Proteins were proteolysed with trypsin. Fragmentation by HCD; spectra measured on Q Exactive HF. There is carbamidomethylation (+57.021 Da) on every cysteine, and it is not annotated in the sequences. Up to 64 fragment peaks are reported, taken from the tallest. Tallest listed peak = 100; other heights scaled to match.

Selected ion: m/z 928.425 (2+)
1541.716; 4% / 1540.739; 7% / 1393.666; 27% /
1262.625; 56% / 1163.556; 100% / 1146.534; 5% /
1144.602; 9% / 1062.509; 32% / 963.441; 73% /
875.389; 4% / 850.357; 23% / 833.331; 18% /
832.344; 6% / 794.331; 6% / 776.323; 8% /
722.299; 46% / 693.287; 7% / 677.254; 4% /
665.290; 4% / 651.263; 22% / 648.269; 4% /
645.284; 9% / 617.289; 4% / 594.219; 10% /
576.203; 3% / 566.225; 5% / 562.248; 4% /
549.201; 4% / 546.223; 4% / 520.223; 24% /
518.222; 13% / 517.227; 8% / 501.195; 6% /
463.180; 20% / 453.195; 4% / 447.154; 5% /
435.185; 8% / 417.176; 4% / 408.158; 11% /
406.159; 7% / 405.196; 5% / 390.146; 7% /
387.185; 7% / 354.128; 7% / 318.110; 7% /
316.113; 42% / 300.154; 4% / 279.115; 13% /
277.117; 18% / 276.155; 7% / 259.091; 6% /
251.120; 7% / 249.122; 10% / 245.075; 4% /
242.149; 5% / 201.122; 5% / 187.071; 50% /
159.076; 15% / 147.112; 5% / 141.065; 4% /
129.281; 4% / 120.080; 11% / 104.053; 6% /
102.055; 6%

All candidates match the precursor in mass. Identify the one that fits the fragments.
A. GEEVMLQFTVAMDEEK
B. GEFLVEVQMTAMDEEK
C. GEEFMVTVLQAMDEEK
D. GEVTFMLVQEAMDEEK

The answer is C.

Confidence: 99%
Assigned peaks: y(10) (1163.556), y(8) (963.441), y(11) (1262.625), b(2) (187.071), y(6) (722.299), b(3) (316.113), y(9) (1062.509), y(12) (1393.666), y(4) (520.223), y(7) (850.357), y(5) (651.263), b(4) (463.180), y(7)-NH3 (833.331), int. EF (277.117), a(2) (159.076), int. FM (279.115), int. EFM (408.158), immonium F (120.080), b(5) (594.219), int. EF-CO (249.122), a(4) (435.185), b(7)-H2O (776.323), b(6) (693.287), int. FM-CO (251.120), int. EEF (406.159), y(13) (1540.739), y(2) (276.155), int. AMD (318.110), int. EFM-H2O (390.146), y(3)-H2O (387.185), immonium M (104.053), y(7)-H2O (832.344), int. EE (259.091), b(7) (794.331), immonium E (102.055), int. VT (201.122), y(1) (147.112), a(5) (566.225), y(3) (405.196), int. AMDE (447.154), int. LQ (242.149), y(10)-NH3 (1146.534), a(6) (665.290), int. DE (245.075), b(8)-H2O (875.389)